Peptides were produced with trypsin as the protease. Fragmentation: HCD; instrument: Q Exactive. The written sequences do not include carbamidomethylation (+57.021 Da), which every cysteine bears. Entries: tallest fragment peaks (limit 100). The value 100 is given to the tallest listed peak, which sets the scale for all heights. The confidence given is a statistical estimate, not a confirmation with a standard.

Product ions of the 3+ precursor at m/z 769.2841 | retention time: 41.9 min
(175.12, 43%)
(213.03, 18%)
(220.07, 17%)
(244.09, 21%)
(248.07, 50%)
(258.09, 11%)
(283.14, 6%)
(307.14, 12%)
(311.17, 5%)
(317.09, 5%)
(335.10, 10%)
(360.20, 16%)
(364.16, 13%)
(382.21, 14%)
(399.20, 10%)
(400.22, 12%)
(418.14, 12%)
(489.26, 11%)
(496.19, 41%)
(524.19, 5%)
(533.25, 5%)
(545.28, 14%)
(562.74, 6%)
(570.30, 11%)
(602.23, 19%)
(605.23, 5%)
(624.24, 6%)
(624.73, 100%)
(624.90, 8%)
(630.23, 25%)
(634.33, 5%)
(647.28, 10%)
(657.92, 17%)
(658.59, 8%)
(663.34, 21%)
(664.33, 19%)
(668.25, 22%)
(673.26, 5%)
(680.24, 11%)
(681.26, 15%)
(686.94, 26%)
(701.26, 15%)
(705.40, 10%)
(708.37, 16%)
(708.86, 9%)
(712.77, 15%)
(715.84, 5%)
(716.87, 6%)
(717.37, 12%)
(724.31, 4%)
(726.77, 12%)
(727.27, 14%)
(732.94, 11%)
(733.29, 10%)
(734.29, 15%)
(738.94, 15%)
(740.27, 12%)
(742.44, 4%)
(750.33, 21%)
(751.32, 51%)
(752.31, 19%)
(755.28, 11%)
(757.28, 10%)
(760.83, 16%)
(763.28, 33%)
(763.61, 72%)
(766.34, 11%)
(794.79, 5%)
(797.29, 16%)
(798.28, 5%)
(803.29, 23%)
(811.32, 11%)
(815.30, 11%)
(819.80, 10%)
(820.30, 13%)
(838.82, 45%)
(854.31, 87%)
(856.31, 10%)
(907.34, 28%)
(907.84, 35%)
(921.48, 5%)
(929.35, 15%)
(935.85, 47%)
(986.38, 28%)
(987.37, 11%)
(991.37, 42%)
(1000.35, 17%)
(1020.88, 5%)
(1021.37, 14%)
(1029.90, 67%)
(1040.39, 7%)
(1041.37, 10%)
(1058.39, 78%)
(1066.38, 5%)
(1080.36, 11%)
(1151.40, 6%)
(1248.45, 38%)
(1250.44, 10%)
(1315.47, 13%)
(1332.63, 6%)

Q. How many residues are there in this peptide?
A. Peptide length = 21 residues.

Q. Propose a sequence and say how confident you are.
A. SCSTGHANNEPCHGEGSCGCK [99%]

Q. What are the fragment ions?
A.
* 220.07 = a2
* 244.09 = internal-NE
* 248.07 = b2
* 258.09 = internal-PC
* 307.14 = y2
* 317.09 = b3-H2O
* 335.10 = b3
* 364.16 = y3
* 418.14 = b4-H2O
* 496.19 = y9++
* 524.19 = y4
* 602.23 = a6
* 624.73 = y11++
* 630.23 = b6
* 657.92 = y18+++
* 668.25 = y6
* 680.24 = y12-H2O++
* 701.26 = b7
* 726.77 = b13++
* 727.27 = b13++ isotope
* 740.27 = y20+++
* 755.28 = b14++
* 763.28 = p-H2O+++
* 763.61 = p-NH3+++
* 794.79 = y14-NH3++
* 797.29 = y7
* 798.28 = b8-NH3
* 803.29 = y14++
* 815.30 = b8
* 819.80 = b15++
* 820.30 = b15++ isotope
* 838.82 = y15++
* 854.31 = y8
* 907.34 = y16++
* 907.84 = y16++ isotope
* 929.35 = b9
* 935.85 = y17++
* 986.38 = y18++
* 991.37 = y9
* 1000.35 = b19++
* 1020.88 = y19-H2O++
* 1021.37 = y19-NH3++
* 1029.90 = y19++
* 1040.39 = b10-H2O
* 1041.37 = b10-NH3
* 1058.39 = b10
* 1080.36 = b20++
* 1151.40 = y10
* 1248.45 = y11
* 1315.47 = b12